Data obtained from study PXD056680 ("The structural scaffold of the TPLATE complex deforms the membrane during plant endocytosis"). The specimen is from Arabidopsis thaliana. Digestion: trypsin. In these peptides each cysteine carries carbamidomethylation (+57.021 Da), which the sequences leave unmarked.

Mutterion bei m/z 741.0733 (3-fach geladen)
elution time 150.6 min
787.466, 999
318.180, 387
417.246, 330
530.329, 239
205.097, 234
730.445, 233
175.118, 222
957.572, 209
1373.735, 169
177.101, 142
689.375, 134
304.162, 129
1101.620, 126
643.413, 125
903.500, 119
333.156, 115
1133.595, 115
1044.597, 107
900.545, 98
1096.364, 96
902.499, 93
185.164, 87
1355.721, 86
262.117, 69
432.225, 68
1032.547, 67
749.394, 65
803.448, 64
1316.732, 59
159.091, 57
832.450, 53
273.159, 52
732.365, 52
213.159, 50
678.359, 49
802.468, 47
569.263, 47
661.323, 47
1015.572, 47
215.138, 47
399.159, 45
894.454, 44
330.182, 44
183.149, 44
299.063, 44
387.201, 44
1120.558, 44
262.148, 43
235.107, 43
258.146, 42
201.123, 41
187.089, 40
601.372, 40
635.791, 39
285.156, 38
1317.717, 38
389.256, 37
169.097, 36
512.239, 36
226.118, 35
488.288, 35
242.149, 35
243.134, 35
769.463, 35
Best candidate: GFLVFNAVGGGTGSGLGSLLLER
Certainty: firm, 99%
Mods: none; Elemental formula: C100H161N27O30; Precursor error: +3.5 ppm; Peptide ends: one end was not made by the enzyme; Order taken from the database: G1-F2, F5-N6, G9-T12
Fragment matches: 175.118 -> y1, 177.101 -> a2, 185.164 -> internal LV-CO, 187.089 -> b2-H2O, 201.123 -> internal SL, 205.097 -> b2, 213.159 -> internal LV, 215.138 -> internal LE-CO, 243.134 -> internal LE, 258.146 -> internal SGL, 262.117 -> internal FN, 285.156 -> internal NAV, 304.162 -> y2, 318.180 -> b3, 333.156 -> internal FNA, 389.256 -> a4, 417.246 -> b4, 432.225 -> internal VFNA, 530.329 -> y4, 643.413 -> y5, 678.359 -> b6, 730.445 -> y6, 732.365 -> b7-NH3, 749.394 -> b7, 769.463 -> y7-H2O, 787.466 -> y7, 894.454 -> y19-NH3 2+, 900.545 -> y8, 957.572 -> y9, 1044.597 -> y10, 1101.620 -> y11, 1355.721 -> y15-H2O, 1373.735 -> y15